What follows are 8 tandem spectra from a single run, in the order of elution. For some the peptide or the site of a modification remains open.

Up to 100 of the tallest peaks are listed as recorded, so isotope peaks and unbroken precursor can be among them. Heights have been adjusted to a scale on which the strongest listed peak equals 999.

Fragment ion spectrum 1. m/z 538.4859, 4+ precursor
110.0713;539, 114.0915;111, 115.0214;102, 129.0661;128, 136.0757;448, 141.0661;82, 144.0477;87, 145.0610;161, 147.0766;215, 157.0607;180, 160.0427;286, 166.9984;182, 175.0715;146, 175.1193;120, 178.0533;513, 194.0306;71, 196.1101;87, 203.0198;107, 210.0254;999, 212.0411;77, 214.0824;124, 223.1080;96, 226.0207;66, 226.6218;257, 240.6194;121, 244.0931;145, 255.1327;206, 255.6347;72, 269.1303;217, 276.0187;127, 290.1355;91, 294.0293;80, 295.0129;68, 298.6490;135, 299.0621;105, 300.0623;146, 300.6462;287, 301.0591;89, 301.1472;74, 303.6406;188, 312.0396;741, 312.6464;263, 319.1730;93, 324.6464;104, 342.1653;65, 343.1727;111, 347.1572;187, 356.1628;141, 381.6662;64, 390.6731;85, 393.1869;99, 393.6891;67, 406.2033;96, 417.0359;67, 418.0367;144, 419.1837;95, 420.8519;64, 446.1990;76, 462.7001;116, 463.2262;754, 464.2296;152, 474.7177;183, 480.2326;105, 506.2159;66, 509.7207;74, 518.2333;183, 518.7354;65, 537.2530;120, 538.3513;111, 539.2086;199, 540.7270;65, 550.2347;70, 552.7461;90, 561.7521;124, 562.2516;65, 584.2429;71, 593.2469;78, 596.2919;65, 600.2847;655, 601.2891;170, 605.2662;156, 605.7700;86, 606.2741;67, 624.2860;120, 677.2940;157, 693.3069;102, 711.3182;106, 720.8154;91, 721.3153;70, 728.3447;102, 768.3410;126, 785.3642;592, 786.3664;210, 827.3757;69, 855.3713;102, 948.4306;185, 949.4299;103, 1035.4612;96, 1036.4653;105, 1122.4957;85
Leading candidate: GERHGSSSGSSSSYGQHGSGSR - confident
Mods: none
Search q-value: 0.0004
From protein: Hornerin (HRNR, Q86YZ3)
Species: Homo sapiens
Fragment assignments: {"175.12": "y1+", "319.17": "y3+", "406.20": "y4+", "463.23": "y5+", "600.28": "y6+", "300.65": "y6++", "728.34": "y7+", "785.36": "y8+", "393.19": "y8++", "948.43": "y9+", "474.72": "y9++", "1035.46": "y10+", "518.23": "y10++", "1122.50": "y11+", "561.75": "y11++", "605.27": "y12++", "677.29": "y14++", "720.82": "y15++", "343.17": "b3+", "480.23": "b4+", "240.62": "b4++", "269.13": "b5++", "624.29": "b6+", "312.65": "b6++", "711.32": "b7+", "356.16": "b7++", "855.37": "b9+", "446.20": "y5-NH3+", "768.34": "y8-NH3+", "509.72": "y10-NH3++", "552.75": "y11-H2O++", "303.64": "b6-H2O++", "693.31": "b7-H2O+", "347.16": "b7-H2O++", "390.67": "b8-H2O++", "419.18": "b9-H2O++", "462.70": "b10-H2O++", "506.22": "b11-H2O++", "593.25": "b13-H2O++", "596.29": "a6+", "827.38": "a9+", "145.06": "int. GS", "147.08": "int. SS-CO", "157.06": "int. SS-H2O", "175.07": "int. SS", "110.07": "imm. H", "136.08": "imm. Y", "301.15": "y6++ isotope", "393.69": "y8++ isotope", "464.23": "y5+ isotope", "518.74": "y10++ isotope", "562.25": "y11++ isotope", "601.29": "y6+ isotope", "605.77": "y12++ isotope", "606.27": "y12++ 2nd isotope", "721.32": "y15++ isotope", "786.37": "y8+ isotope", "949.43": "y9+ isotope", "1036.47": "y10+ isotope"}

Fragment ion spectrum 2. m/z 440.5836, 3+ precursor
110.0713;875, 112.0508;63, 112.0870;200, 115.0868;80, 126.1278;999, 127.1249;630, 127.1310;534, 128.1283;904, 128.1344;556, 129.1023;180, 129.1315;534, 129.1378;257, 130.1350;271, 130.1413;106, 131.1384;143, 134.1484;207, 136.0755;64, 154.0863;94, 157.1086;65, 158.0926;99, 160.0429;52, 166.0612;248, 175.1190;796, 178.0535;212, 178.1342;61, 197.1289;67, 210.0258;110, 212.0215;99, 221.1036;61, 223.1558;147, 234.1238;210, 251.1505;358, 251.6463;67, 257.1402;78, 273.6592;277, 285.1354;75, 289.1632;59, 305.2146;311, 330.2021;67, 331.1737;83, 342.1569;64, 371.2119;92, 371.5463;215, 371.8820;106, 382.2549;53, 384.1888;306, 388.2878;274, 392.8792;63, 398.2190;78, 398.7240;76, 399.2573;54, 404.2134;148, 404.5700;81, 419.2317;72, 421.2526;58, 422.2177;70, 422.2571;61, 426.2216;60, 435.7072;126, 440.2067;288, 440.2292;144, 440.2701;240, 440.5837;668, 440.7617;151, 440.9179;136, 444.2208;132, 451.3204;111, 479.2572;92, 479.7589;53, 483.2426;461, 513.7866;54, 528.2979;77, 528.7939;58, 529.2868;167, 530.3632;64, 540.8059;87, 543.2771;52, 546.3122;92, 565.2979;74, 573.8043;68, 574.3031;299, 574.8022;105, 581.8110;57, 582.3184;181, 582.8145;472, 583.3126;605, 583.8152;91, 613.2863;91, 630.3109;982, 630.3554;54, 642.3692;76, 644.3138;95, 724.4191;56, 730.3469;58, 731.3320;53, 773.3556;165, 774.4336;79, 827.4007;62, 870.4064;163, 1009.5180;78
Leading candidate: K[TMTpro]PEDTNRR - likely
Fragment assignments: {"175.12": "y1+", "546.31": "y4+", "273.66": "y4++", "331.17": "y5++", "444.22": "y7++", "530.36": "b2+", "774.43": "b4+", "157.11": "y1-H2O+", "158.09": "y1-NH3+", "528.30": "y4-H2O+", "529.29": "y4-NH3+", "644.31": "y5-NH3+", "773.36": "y6-NH3+", "870.41": "y7-NH3+", "435.71": "y7-NH3++", "440.58": "precursor+++", "112.09": "imm. R-NH3", "305.21": "tag ion", "126.13": "reporter ion", "127.12": "reporter ion", "127.13": "reporter ion", "128.13": "reporter ion", "128.13": "reporter ion", "129.13": "reporter ion", "129.14": "reporter ion", "130.14": "reporter ion", "130.14": "reporter ion", "131.14": "reporter ion", "134.15": "reporter ion", "440.92": "precursor+++ isotope"}

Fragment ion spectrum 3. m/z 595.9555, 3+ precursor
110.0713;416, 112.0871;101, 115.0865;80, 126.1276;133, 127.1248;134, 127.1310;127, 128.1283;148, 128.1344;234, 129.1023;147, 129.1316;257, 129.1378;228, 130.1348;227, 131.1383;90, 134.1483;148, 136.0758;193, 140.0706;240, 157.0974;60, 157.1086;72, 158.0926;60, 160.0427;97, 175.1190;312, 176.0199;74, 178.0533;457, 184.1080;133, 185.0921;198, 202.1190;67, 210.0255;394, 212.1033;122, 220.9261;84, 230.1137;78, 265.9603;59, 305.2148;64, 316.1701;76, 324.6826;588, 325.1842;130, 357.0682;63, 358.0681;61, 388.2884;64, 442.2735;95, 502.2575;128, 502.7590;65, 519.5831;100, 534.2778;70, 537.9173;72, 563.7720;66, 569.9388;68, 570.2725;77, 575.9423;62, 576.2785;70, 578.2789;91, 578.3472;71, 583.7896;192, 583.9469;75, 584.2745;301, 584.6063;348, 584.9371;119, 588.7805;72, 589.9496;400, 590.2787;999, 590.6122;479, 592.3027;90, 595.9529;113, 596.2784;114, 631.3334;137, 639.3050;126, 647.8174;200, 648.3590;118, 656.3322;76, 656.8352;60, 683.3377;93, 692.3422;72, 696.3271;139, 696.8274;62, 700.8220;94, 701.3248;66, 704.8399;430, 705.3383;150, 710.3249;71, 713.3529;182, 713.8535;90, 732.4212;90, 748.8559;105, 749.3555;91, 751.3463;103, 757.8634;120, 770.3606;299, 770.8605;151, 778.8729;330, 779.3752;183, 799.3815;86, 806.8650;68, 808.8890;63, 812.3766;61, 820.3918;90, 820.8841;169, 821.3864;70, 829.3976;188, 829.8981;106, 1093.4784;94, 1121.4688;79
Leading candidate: QTMNQYSREPGRYR - confident
Mods: none
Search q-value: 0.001
From protein: Amino acid transporter heavy chain SLC3A1 (Slc3a1, Q91WV7)
Species: Mus musculus
Fragment assignments: {"175.12": "y1+", "648.36": "y5+", "324.68": "y5++", "592.30": "y9++", "656.33": "y10++", "713.35": "y11++", "778.87": "y12++", "519.58": "y12+++", "829.40": "y13++", "230.11": "b2+", "157.11": "y1-H2O+", "158.09": "y1-NH3+", "534.28": "y4-NH3+", "631.33": "y5-NH3+", "316.17": "y5-NH3++", "502.26": "y8-NH3++", "583.79": "y9-NH3++", "647.82": "y10-NH3++", "704.84": "y11-NH3++", "770.36": "y12-NH3++", "820.39": "y13-H2O++", "820.88": "y13-NH3++", "212.10": "b2-H2O+", "1121.47": "b9-NH3+", "202.12": "a2+", "589.95": "precursor-H2O+++", "590.28": "precursor-NH3+++", "595.95": "precursor+++", "112.09": "imm. R-NH3", "136.08": "imm. Y", "126.13": "reporter ion", "127.12": "reporter ion", "127.13": "reporter ion", "128.13": "reporter ion", "128.13": "reporter ion", "129.13": "reporter ion", "129.14": "reporter ion", "130.13": "reporter ion", "131.14": "reporter ion", "134.15": "reporter ion", "325.18": "y5++ isotope", "502.76": "y8-NH3++ isotope", "590.61": "precursor-NH3+++ isotope", "656.84": "y10++ isotope", "705.34": "y11-NH3++ isotope", "713.85": "y11++ isotope", "770.86": "y12-NH3++ isotope", "779.38": "y12++ isotope", "821.39": "y13-NH3++ isotope", "829.90": "y13++ isotope"}

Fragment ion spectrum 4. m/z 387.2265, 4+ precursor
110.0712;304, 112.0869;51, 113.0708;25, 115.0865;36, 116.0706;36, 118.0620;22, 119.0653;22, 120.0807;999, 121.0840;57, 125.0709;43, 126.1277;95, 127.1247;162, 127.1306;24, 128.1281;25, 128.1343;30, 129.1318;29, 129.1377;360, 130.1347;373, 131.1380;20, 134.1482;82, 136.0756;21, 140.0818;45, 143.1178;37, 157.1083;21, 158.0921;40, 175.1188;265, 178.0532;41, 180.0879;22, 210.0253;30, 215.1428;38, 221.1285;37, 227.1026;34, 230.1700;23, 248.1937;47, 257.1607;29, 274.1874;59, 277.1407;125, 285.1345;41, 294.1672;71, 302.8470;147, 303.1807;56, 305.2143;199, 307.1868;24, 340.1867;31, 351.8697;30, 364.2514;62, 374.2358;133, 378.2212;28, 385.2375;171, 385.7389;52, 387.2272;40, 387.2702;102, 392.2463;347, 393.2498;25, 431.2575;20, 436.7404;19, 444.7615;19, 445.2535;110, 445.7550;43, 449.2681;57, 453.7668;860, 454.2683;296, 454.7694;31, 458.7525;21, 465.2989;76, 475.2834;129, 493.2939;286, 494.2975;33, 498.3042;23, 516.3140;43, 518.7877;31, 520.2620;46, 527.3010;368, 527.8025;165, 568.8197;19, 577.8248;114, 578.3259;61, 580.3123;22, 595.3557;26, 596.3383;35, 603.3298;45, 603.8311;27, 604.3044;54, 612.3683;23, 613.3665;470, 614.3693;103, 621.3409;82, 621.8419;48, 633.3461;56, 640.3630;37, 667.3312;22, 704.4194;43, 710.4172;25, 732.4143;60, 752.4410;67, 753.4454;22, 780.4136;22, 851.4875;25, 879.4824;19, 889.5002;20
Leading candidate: [TMTpro]-STFHRPELVR - confident
Mods: a TMTpro tag on the N-terminus
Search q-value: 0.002
From protein: 3-alpha-hydroxysteroid dehydrogenase type 1 (Akr1c14, Q91WT7)
Species: Mus musculus
Fragment assignments: {"175.12": "y1+", "274.19": "y2+", "516.31": "y4+", "613.37": "y5+", "307.19": "y5++", "385.24": "y6++", "257.16": "y6+++", "453.77": "y7++", "302.85": "y7+++", "527.30": "y8++", "351.87": "y8+++", "577.82": "y9++", "392.25": "b1+", "493.29": "b2+", "640.36": "b3+", "580.31": "b7++", "157.11": "y1-H2O+", "158.09": "y1-NH3+", "498.30": "y4-H2O+", "595.36": "y5-H2O+", "596.34": "y5-NH3+", "752.44": "y6-NH3+", "889.50": "y7-NH3+", "444.76": "y7-H2O++", "445.25": "y7-NH3++", "518.79": "y8-NH3++", "568.82": "y9-H2O++", "475.28": "b2-H2O+", "458.75": "b5-NH3++", "364.25": "a1+", "465.30": "a2+", "612.37": "a3+", "387.23": "precursor++++", "227.10": "int. PE", "285.13": "int. FH", "294.17": "int. HR", "340.19": "int. PEL", "520.26": "int. HRPE", "110.07": "imm. H", "112.09": "imm. R-NH3", "120.08": "imm. F", "305.21": "tag ion", "126.13": "reporter ion", "127.12": "reporter ion", "127.13": "reporter ion", "128.13": "reporter ion", "128.13": "reporter ion", "129.13": "reporter ion", "129.14": "reporter ion", "130.13": "reporter ion", "131.14": "reporter ion", "134.15": "reporter ion", "121.08": "imm. F isotope", "303.18": "y7+++ isotope", "385.74": "y6++ isotope", "393.25": "b1+ isotope", "445.76": "y7-NH3++ isotope", "454.27": "y7++ isotope", "454.77": "y7++ 2nd isotope", "494.30": "b2+ isotope", "527.80": "y8++ isotope", "578.33": "y9++ isotope", "614.37": "y5+ isotope", "753.45": "y6-NH3+ isotope"}

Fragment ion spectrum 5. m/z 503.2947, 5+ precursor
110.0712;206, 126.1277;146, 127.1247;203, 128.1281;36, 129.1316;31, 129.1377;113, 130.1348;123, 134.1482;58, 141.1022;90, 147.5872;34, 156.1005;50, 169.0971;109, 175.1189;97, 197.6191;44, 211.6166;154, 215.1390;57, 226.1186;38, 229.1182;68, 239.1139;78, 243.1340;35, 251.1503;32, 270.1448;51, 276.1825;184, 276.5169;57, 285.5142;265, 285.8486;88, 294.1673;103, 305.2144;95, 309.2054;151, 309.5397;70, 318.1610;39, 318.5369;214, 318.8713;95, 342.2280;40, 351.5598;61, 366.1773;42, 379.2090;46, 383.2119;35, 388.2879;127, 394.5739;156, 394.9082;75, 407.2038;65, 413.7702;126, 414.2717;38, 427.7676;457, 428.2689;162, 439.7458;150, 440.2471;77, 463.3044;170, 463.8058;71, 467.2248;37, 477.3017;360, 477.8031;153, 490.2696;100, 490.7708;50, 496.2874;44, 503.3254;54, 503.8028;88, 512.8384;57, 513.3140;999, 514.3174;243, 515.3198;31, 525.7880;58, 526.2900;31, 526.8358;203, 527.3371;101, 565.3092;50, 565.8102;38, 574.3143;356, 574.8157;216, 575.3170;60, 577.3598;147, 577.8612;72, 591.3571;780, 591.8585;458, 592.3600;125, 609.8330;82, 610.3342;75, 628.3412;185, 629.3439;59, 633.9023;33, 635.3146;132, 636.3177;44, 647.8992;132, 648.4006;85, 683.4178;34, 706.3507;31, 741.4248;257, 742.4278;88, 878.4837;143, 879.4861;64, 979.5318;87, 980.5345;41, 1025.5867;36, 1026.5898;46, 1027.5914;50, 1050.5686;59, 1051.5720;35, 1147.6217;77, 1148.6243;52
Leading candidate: RHQK[TMTpro]VVEIAPATHLDPQLR - confident
Mods: a TMTpro tag on K4
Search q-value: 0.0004
Fragment assignments: {"175.12": "y1+", "513.31": "y4+", "628.34": "y5+", "741.42": "y6+", "878.48": "y7+", "439.75": "y7++", "979.53": "y8+", "490.27": "y8++", "1050.57": "y9+", "525.79": "y9++", "1147.62": "y10+", "574.31": "y10++", "383.21": "y10+++", "609.83": "y11++", "294.17": "b2+", "147.59": "b2++", "211.62": "b3++", "427.77": "b4++", "285.51": "b4+++", "477.30": "b5++", "318.54": "b5+++", "526.84": "b6++", "351.56": "b6+++", "591.36": "b7++", "394.57": "b7+++", "647.90": "b8++", "683.42": "b9++", "496.29": "y4-NH3+", "565.31": "y10-H2O++", "141.10": "int. AP-CO", "169.10": "int. AP", "215.14": "int. EI-CO", "226.12": "int. PQ", "229.12": "int. VE", "239.11": "int. TH", "243.13": "int. EI", "251.15": "int. HL", "270.14": "int. PAT", "366.18": "int. HLD", "407.20": "int. PATH", "467.22": "int. THLD", "635.31": "int. PATHLD", "110.07": "imm. H", "305.21": "tag ion", "126.13": "reporter ion", "127.12": "reporter ion", "128.13": "reporter ion", "129.13": "reporter ion", "129.14": "reporter ion", "130.13": "reporter ion", "134.15": "reporter ion", "285.85": "b4+++ isotope", "318.87": "b5+++ isotope", "394.91": "b7+++ isotope", "428.27": "b4++ isotope", "440.25": "y7++ isotope", "477.80": "b5++ isotope", "490.77": "y8++ isotope", "514.32": "y4+ isotope", "515.32": "y4+ 2nd isotope", "526.29": "y9++ isotope", "527.34": "b6++ isotope", "565.81": "y10-H2O++ isotope", "574.82": "y10++ isotope", "575.32": "y10++ 2nd isotope", "591.86": "b7++ isotope", "592.36": "b7++ 2nd isotope", "610.33": "y11++ isotope", "629.34": "y5+ isotope", "636.32": "int. PATHLD isotope", "648.40": "b8++ isotope", "742.43": "y6+ isotope", "879.49": "y7+ isotope", "980.53": "y8+ isotope", "1051.57": "y9+ isotope", "1148.62": "y10+ isotope"}

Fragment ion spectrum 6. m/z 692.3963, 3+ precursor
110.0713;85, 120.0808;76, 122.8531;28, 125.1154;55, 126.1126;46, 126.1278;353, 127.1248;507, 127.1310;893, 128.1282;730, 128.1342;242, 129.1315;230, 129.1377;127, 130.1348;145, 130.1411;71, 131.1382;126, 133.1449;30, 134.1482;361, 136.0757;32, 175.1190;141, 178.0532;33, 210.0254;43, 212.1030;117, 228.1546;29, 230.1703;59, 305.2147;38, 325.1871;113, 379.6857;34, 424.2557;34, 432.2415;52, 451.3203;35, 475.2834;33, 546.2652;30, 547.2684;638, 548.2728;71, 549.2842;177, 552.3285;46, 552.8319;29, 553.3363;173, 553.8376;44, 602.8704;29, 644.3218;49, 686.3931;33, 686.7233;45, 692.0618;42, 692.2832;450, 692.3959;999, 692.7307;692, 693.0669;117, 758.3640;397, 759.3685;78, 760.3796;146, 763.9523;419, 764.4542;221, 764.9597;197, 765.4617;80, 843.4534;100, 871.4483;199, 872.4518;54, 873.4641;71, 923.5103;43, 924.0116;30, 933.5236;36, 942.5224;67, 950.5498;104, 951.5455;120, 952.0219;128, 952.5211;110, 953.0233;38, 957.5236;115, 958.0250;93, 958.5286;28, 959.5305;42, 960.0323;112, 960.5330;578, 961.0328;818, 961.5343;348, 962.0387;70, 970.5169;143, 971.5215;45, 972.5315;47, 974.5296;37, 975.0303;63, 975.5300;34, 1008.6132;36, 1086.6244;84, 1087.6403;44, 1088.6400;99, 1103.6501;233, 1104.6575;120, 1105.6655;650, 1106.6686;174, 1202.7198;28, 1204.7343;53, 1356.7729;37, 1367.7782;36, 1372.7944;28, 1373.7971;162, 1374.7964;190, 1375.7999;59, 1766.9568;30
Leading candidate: no confident match

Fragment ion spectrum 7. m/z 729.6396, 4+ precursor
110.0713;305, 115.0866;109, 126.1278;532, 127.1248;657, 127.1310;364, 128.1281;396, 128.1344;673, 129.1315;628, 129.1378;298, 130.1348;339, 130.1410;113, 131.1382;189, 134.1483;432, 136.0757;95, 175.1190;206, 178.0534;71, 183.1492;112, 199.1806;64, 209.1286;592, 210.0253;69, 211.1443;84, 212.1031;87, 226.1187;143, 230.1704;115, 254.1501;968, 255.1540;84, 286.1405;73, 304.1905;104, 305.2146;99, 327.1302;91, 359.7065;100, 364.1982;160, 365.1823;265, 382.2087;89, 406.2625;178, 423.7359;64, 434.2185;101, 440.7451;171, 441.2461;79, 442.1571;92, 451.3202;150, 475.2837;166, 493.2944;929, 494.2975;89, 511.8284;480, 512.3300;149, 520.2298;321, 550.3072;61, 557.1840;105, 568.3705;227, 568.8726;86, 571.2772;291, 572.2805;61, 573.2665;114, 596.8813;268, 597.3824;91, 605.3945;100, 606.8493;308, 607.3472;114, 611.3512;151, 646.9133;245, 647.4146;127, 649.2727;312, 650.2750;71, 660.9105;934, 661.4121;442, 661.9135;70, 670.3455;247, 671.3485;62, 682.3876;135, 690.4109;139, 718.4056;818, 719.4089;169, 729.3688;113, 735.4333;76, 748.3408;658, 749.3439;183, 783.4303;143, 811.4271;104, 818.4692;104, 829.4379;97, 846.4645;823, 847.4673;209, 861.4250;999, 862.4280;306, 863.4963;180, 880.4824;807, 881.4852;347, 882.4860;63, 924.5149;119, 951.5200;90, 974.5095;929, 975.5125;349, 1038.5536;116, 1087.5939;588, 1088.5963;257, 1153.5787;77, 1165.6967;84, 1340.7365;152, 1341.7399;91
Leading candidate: [TMTpro]-IK[TMTpro]GDIGQPNDDDSAPLVHC[Carbamidomethyl]VR isolated at M+1 - confident
Mods: a TMTpro tag on the N-terminus, a TMTpro tag on K2 and carbamidomethylation on C19
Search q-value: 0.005
From protein: Huntingtin (Htt, P42859)
Species: Mus musculus
Fragment assignments: {"175.12": "y1+", "434.22": "y3+", "571.28": "y4+", "286.14": "y4++", "670.35": "y5+", "783.43": "y6+", "880.48": "y7+", "440.75": "y7++", "951.52": "y8+", "1038.55": "y9+", "1153.58": "y10+", "511.83": "b4++", "568.37": "b5++", "596.88": "b6++", "660.91": "b7++", "327.13": "int. PND", "442.16": "int. PNDD", "557.18": "int. PNDDD", "110.07": "imm. H", "305.21": "tag ion", "126.13": "reporter ion", "127.12": "reporter ion", "127.13": "reporter ion", "128.13": "reporter ion", "128.13": "reporter ion", "129.13": "reporter ion", "129.14": "reporter ion", "130.13": "reporter ion", "130.14": "reporter ion", "131.14": "reporter ion", "134.15": "reporter ion", "441.25": "y7++ isotope", "512.33": "b4++ isotope", "568.87": "b5++ isotope", "572.28": "y4+ isotope", "597.38": "b6++ isotope", "661.41": "b7++ isotope", "661.91": "b7++ 2nd isotope", "671.35": "y5+ isotope", "881.49": "y7+ isotope", "882.49": "y7+ 2nd isotope"}

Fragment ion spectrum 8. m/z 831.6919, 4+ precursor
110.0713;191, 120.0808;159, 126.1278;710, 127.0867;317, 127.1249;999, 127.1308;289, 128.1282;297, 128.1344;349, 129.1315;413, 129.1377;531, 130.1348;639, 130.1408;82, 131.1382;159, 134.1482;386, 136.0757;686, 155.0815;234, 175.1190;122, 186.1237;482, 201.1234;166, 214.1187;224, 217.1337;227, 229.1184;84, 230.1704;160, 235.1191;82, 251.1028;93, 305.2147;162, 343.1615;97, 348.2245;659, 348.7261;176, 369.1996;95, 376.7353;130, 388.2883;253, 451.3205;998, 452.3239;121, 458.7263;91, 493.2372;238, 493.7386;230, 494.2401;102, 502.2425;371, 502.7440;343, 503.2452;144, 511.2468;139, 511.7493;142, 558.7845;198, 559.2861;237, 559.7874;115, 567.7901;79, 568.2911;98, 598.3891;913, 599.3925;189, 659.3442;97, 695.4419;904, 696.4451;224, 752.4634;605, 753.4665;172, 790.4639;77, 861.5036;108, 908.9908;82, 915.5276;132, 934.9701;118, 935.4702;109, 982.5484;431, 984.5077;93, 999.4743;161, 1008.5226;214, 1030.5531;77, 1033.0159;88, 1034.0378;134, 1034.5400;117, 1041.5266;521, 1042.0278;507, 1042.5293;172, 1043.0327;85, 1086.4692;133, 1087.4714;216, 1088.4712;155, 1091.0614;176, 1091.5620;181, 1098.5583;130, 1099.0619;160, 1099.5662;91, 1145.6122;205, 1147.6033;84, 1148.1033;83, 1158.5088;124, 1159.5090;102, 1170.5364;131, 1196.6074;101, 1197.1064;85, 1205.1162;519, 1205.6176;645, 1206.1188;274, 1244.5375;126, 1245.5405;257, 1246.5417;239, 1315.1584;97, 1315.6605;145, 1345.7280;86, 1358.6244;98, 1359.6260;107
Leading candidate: NVESYTK[TMTpro]LGNPSRSEDVLDYGPFK[TMTpro] - probable
Mods: a TMTpro tag on K7 and a TMTpro tag on K24
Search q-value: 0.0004
From protein: Dolichyl-diphosphooligosaccharide--protein glycosyltransferase subunit 1 (Rpn1, Q91YQ5)
Species: Mus musculus
Fragment assignments: {"451.32": "y1+", "598.39": "y2+", "695.44": "y3+", "348.22": "y3++", "752.46": "y4+", "376.74": "y4++", "915.53": "y5+", "1030.55": "y6+", "214.12": "b2+", "343.16": "b3+", "1041.53": "b16++", "1091.06": "b17++", "1147.60": "b18++", "1205.12": "b19++", "1315.16": "b21++", "1034.04": "y16-H2O++", "1033.02": "b16-NH3++", "1196.61": "b19-NH3++", "186.12": "a2+", "127.09": "int. GP-CO", "155.08": "int. GP", "201.12": "int. VE-CO", "229.12": "int. VE", "251.10": "int. SY", "120.08": "imm. F", "136.08": "imm. Y", "305.21": "tag ion", "126.13": "reporter ion", "127.12": "reporter ion", "127.13": "reporter ion", "128.13": "reporter ion", "128.13": "reporter ion", "129.13": "reporter ion", "129.14": "reporter ion", "130.13": "reporter ion", "130.14": "reporter ion", "131.14": "reporter ion", "134.15": "reporter ion", "348.73": "y3++ isotope", "452.32": "y1+ isotope", "599.39": "y2+ isotope", "696.45": "y3+ isotope", "753.47": "y4+ isotope", "1034.54": "y16-H2O++ isotope", "1042.03": "b16++ isotope", "1042.53": "b16++ 2nd isotope", "1043.03": "b16++ 3rd isotope", "1091.56": "b17++ isotope", "1148.10": "b18++ isotope", "1197.11": "b19-NH3++ isotope", "1205.62": "b19++ isotope", "1206.12": "b19++ 2nd isotope", "1315.66": "b21++ isotope"}

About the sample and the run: The study's record names Acyrthosiphon pisum and Mus musculus. The study introduces SDC-ACE, an enrichment method for S-palmitoylated peptides based on their co-precipitation with sodium deoxycholate under acidic conditions. It is applied to mouse brain, to six mouse tissues compared by TMTpro labelling, and to brains of diabetic db/db mice versus wild type. The sample: material: tissue membrane protein fraction (pooled TMT mix of six tissues); tmt channels: kidney, heart, brain, liver, brown adipose tissue, white adipose tissue (2 replicates each), tissue mixture; extract: SDC-ACE enriched de-palmitoylated peptides; method: TMTpro labelling, high pH RP fractionation, Orbitrap Exploris 480, HCD; fraction: high pH fraction 05. Proteolytic enzyme: trypsin. The experiment used HCD for fragmentation.